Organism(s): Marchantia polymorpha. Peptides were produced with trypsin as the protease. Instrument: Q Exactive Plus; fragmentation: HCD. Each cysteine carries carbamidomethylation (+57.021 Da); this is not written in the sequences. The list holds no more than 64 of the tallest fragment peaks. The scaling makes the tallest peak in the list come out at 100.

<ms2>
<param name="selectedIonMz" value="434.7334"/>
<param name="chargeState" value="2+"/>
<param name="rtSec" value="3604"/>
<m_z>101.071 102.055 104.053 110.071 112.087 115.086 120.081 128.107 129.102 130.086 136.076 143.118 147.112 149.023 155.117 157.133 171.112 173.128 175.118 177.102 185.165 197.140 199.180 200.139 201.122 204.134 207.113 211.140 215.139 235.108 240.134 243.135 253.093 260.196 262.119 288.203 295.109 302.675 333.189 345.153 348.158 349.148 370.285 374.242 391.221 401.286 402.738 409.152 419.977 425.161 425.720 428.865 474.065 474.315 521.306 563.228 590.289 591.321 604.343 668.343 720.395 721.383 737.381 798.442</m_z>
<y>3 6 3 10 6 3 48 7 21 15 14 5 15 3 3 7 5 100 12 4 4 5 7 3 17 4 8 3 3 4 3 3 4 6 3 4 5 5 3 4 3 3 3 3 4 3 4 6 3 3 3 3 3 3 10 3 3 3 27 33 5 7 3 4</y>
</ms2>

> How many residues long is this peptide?
7 residues long.

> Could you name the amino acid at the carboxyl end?
Lysine, K.

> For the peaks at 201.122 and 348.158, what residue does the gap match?
The step is 147.036; methionine (M) with oxidation has residue mass 147.035 and matches it.

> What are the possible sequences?
SIM[Oxidation]FNLK
Reliability: 99%

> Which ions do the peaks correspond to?
a2	173.128
imm F	120.081
y5	668.343
y5-CH4SO	604.343
y1-H2O	129.102
b2	201.122
y1	147.112
y1-NH3	130.086
y4	521.306
internal M[Oxidation]FN	409.152
y2	260.196
internal M[Oxidation]F	295.109
y6²⁺	391.221
internal FN	262.119
imm M	104.053
precursor-H2O²⁺	425.720
b3	348.158
y3	374.242